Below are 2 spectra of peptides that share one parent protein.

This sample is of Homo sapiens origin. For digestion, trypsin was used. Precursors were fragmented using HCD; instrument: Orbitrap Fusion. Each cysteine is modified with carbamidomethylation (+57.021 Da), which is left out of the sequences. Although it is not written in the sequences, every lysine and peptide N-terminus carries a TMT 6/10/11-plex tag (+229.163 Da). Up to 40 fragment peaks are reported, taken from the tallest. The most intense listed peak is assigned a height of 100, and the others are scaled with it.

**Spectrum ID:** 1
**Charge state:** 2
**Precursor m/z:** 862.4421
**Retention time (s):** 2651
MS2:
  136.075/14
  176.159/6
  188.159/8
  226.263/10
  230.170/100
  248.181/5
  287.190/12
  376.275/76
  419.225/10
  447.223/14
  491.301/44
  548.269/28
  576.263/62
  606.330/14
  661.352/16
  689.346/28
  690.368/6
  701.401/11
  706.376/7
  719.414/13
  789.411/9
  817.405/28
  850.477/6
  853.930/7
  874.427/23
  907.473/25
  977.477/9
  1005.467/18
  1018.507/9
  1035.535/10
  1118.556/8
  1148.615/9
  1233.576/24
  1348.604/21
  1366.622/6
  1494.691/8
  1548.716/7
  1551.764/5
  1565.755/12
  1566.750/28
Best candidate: GCEIQGMLDDK, 0.99
Ion assignments: 230.170 [cleaved tag]; 376.275 [y1+]; 576.263 [b3+]; 491.301 [y2+]; 689.346 [b4+]; 548.269 [a3+]; 817.405 [b5+]; 907.473 [y6+]; 1233.576 [b9+]; 874.427 [b6+]; 1348.604 [b10+]; 1005.467 [b7+]; 661.352 [a4+]; 606.330 [y3+]; 447.223 [b2+]; 719.414 [y4+]; 287.190 [b1+]; 701.401 [y4-H2O+]; 419.225 [a2+]; 1035.535 [y7+]; 789.411 [a5+]; 1148.615 [y8+]; 977.477 [a7+]; 1018.507 [y7-NH3+]; 1118.556 [b8+]; 853.930 [precursor-NH3++]

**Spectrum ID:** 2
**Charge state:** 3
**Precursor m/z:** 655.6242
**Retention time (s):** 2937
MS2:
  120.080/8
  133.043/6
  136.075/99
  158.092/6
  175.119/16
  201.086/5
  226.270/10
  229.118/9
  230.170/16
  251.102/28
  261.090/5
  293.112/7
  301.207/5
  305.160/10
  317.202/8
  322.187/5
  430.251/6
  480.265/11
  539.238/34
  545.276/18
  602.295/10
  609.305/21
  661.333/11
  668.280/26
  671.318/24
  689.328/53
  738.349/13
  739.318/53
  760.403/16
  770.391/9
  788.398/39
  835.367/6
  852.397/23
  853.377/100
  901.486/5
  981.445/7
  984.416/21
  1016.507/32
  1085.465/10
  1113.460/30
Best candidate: SYEEDMEIAEGCFR, 0.99
Ion assignments: 853.377 [b5+]; 136.075 [Imm-Y]; 739.318 [y6+]; 539.238 [y4+]; 1113.460 [b7+]; 668.280 [y5+]; 852.397 [y7+]; 984.416 [b6+]; 609.305 [b3+]; 175.119 [y1+]; 230.170 [cleaved tag]; 738.349 [b4+]; 480.265 [b2+]; 1085.465 [a7+]; 305.160 [y2-NH3+]; 120.080 [Imm-F]; 317.202 [b1+]; 981.445 [y8+]; 293.112 [internal-YE]; 158.092 [y1-NH3+]; 133.043 [Imm-C(cam)]; 835.367 [b5-H2O+]; 261.090 [internal-ME]; 201.086 [internal-AE]; 322.187 [y2+]

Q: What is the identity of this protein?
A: RNA helicase aquarius (AQR, O60306).

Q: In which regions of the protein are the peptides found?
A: GCEIQGMLDDK (594-604), SYEEDMEIAEGCFR (986-999).

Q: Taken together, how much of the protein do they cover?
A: The coverage comes to 25 of 1485 residues, or 2%.